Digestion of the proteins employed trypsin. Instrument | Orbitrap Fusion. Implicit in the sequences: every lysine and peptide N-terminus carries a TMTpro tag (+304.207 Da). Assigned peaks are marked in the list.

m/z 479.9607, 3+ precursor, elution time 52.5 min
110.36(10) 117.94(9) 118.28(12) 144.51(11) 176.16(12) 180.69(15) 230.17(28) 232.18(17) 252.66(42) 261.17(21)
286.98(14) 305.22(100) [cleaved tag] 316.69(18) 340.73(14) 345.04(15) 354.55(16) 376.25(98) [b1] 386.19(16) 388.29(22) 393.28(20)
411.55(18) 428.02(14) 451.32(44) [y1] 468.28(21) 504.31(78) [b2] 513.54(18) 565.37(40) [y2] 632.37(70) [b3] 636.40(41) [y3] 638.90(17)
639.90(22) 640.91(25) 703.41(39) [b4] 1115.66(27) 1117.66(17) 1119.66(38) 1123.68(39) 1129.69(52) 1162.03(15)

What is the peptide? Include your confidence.
AQQAVANK
Conf.: near certain

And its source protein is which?
Double-stranded RNA-binding protein Staufen homolog 2 (Stau2, Q8CJ67), residues 61 to 68.

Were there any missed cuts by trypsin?
Missed sites: 0.

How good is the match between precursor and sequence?
The deviation from the calculated m/z of 479.9605 is +0.4 ppm.

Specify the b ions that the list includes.
b1, b2, b3 and b4.